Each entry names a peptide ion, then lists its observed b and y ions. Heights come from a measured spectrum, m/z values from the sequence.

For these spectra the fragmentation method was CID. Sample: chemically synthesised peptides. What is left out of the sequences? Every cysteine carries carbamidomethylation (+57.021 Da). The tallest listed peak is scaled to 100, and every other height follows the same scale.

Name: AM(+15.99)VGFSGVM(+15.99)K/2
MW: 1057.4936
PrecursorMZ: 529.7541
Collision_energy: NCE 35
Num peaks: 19
219.0798 33 b2
294.1482 6 y2
318.1482 21 b3
342.6729 1 y6++
375.1697 6 b4
393.2166 1 y3
420.7178 2 y8++
450.2381 10 y4
494.2355 15 y9++
522.2381 10 b5
537.2701 12 y5
609.2701 5 b6
666.2916 1 b7
684.3385 18 y6
741.3600 87 y7
765.3600 3 b8
840.4284 100 y8
912.3954 6 b9
987.4638 1 y9

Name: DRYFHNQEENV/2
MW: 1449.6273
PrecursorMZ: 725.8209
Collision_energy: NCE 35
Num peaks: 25
232.1292 1 y2
272.1353 2 b2
360.1666 1 b5++
361.1718 1 y3
417.1881 2 b6++
435.1910 2 y7++
435.1987 2 b3
481.2174 5 b7++
490.2144 1 y4
545.7387 12 b8++
582.2671 11 b4
610.2599 39 b9++
618.2729 3 y5
667.2814 100 b10++
668.3074 26 y10++
719.3260 16 b5
732.3159 1 y6
833.3689 10 b6
869.3748 9 y7
961.4275 8 b7
1016.4432 2 y8
1090.4701 7 b8
1179.5065 2 y9
1219.5127 4 b9
1335.6077 1 y10

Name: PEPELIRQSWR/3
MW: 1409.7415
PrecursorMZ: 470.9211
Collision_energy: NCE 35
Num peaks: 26
175.1190 1 y1
181.1028 1 y2++
224.6188 1 y3++
227.1026 39 b2
288.6481 1 y4++
324.1554 1 b3
361.1983 1 y2
366.6986 1 y5++
418.2372 1 b7++
448.2303 1 y3
453.1980 2 b4
482.2665 1 b8++
525.7825 1 b9++
566.2820 1 b5
576.2889 2 y4
592.8304 100 y9++
618.8222 1 b10++
657.3517 26 y10++
679.3661 1 b6
732.3900 1 y5
835.4672 1 b7
845.4741 1 y6
958.5581 1 y7
963.5258 1 b8
1050.5579 1 b9
1087.6007 1 y8

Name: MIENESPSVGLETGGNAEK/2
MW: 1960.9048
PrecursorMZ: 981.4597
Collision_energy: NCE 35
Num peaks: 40
276.1554 1 y2
347.1925 2 y3
374.1744 3 b3
461.2354 3 y4
488.2173 3 b4
488.2407 3 y10++
518.2569 4 y5
537.7749 1 y11++
575.2784 14 y6
581.2910 1 y12++
617.2599 18 b5
629.8173 2 y13++
673.3333 2 y14++
676.3260 29 y7
704.2920 20 b6
794.8761 5 y16++
801.3447 2 b7
805.3687 23 y8
859.3974 12 y17++
888.3768 3 b8
915.9395 1 y18++
918.4527 8 y9
975.4742 21 y10
987.4452 2 b9
1044.4667 2 b10
1074.5426 16 y11
1157.5507 11 b11
1161.5746 8 y12
1258.6273 100 y13
1286.5933 10 b12
1345.6594 53 y14
1387.6410 4 b13
1444.6625 1 b14
1474.7020 6 y15
1501.6840 1 b15
1588.7449 5 y16
1615.7268 2 b16
1686.7639 1 b17
1717.7875 1 y17
1815.8065 3 b18

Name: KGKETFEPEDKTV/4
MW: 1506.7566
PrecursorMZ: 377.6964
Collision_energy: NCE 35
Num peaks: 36
118.0863 3 y1
174.1181 1 y3++
182.1078 1 b5+++
186.1237 1 b2
219.1339 1 y2
222.1343 1 b4++
231.1306 1 b6+++
231.6316 4 y4++
272.6581 1 b5++
274.1448 4 b7+++
296.1529 1 y5++
306.4958 3 b8+++
314.2187 2 b3
344.6792 19 y6++
346.1923 10 b6++
347.2289 6 y3
349.5099 100 b9+++
387.8523 4 b10+++
409.2005 1 y7++
410.7136 72 b7++
430.5506 3 b11+++
441.5540 4 y11+++
443.2613 5 b4
459.2400 46 b8++
460.5612 8 y12+++
462.2558 69 y4
464.2332 14 b12+++
523.7613 4 b9++
533.2586 1 y9++
544.3090 1 b5
581.2748 1 b10++
591.2985 2 y5
645.3223 9 b11++
688.3512 1 y6
695.8461 1 b12++
820.4199 1 b7

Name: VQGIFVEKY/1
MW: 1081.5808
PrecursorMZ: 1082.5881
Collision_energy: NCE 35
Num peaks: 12
310.1761 9 y2
398.2398 14 b4
439.2187 9 y3
538.2871 26 y4
545.3082 38 b5
644.3766 44 b6
685.3555 72 y5
773.4192 71 b7
798.4396 6 y6
855.4611 94 y7
901.5142 100 b8
983.5197 3 y8

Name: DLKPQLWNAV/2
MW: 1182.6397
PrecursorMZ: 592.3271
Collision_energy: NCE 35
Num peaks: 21
189.1234 3 y2
229.1183 4 b2
303.1663 13 y3
348.2080 1 b6++
357.2133 14 b3
441.2476 1 b7++
454.2660 1 b4
478.2716 3 y8++
489.2456 15 y4
498.2691 10 b8++
533.7877 100 b9++
582.3246 7 b5
602.3297 2 y5
695.4086 21 b6
730.3882 1 y6
827.4410 56 y7
881.4880 41 b7
955.5359 14 y8
995.5309 15 b8
1066.5680 6 b9
1068.6200 1 y9

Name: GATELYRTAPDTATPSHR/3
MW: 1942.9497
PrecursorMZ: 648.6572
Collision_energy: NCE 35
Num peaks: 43
200.1086 1 y3++
230.1135 3 b3
248.6350 8 y4++
299.1588 8 y5++
312.1779 2 y2
359.1561 5 b4
385.2012 14 y7++
396.2060 1 b7++
399.2099 6 y3
442.7147 4 y8++
472.2402 7 b5
482.2484 47 b9++
491.2411 79 y9++
496.2627 99 y4
526.7596 9 y10++
530.7747 2 b10++
577.2834 17 y11++
588.2882 4 b11++
597.3104 50 y5
635.3035 4 b6
638.8120 27 b12++
655.3340 5 y12++
668.3475 18 y6
674.3306 14 b13++
736.8657 59 y13++
769.3951 14 y7
773.3808 3 b15++
791.4046 9 b7
793.4077 37 y14++
816.8969 1 b16++
857.9290 44 y15++
884.4221 8 y8
885.4263 8 b17++
892.4523 9 b8
908.4528 11 y16++
963.4894 100 b9
981.4749 50 y9
1052.5120 3 y10
1060.5422 1 b10
1153.5596 1 y11
1175.5691 12 b11
1276.6168 2 b12
1347.6539 4 b13

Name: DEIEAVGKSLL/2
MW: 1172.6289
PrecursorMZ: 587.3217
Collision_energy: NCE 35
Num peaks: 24
245.0768 23 b2
245.1860 23 y2
259.1708 1 y5++
332.2180 7 y3
344.2236 1 y7++
358.1609 12 b3
421.7163 4 b8++
460.3130 12 y4
465.2324 19 b9++
465.2870 19 y9++
487.2035 14 b4
517.3344 100 y5
521.7744 47 b10++
558.2406 33 b5
616.4028 29 y6
657.3090 72 b6
687.4399 31 y7
714.3304 13 b7
816.4825 29 y8
842.4254 23 b8
929.4575 54 b9
929.5666 54 y9
1042.5415 75 b10
1058.6093 1 y10

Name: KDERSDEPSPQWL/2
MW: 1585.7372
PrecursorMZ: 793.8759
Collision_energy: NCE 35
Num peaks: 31
244.1292 2 b2
318.1812 5 y2
366.1696 1 b6++
373.1718 1 b3
446.2398 1 y3
479.2173 1 b8++
522.7333 2 b9++
529.2729 4 b4
543.2925 33 y4
571.2596 2 b10++
607.7936 1 y10++
616.3049 3 b5
630.3246 3 y5
635.2889 37 b11++
672.3149 1 y11++
727.3774 33 y6
728.3286 100 b12++
729.8284 4 y12++
731.3318 48 b6
856.4199 13 y7
860.3745 57 b7
957.4272 4 b8
971.4469 1 y8
1044.4592 25 b9
1058.4789 1 y9
1141.5120 3 b10
1214.5801 4 y10
1269.5706 18 b11
1343.6227 15 y11
1455.6499 1 b12
1458.6495 6 y12

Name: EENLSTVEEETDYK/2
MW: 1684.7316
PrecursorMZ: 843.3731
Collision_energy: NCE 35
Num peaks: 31
259.0925 2 b2
310.1761 10 y2
373.1354 7 b3
425.2031 7 y3
457.1929 1 y7++
486.2195 10 b4
506.7271 1 y8++
526.2507 16 y4
557.2510 1 y9++
573.2515 7 b5
600.7670 1 y10++
655.2933 16 y5
657.3090 5 y11++
674.2991 4 b6
714.3304 8 y12++
773.3676 9 b7
778.8517 2 y13++
784.3359 31 y6
902.4102 5 b8
913.3785 100 y7
1012.4470 46 y8
1031.4528 4 b9
1113.4946 60 y9
1160.4954 4 b10
1200.5266 99 y10
1261.5431 3 b11
1313.6107 10 y11
1376.5699 8 b12
1427.6537 9 y12
1539.6333 3 b13
1556.6963 1 y13

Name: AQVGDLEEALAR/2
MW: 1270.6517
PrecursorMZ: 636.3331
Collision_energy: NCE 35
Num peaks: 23
200.1030 25 b2
246.1561 13 y2
299.1714 19 b3
356.1928 3 b4
359.2401 12 y3
401.2269 1 y7++
430.2773 14 y4
471.2198 8 b5
487.2511 1 y9++
536.7853 31 y10++
559.3198 19 y5
584.3038 14 b6
600.8146 7 y11++
688.3624 33 y6
713.3464 8 b7
801.4465 19 y7
842.3890 8 b8
913.4261 8 b9
916.4734 13 y8
973.4949 100 y9
1026.5103 15 b10
1072.5634 100 y10
1097.5474 7 b11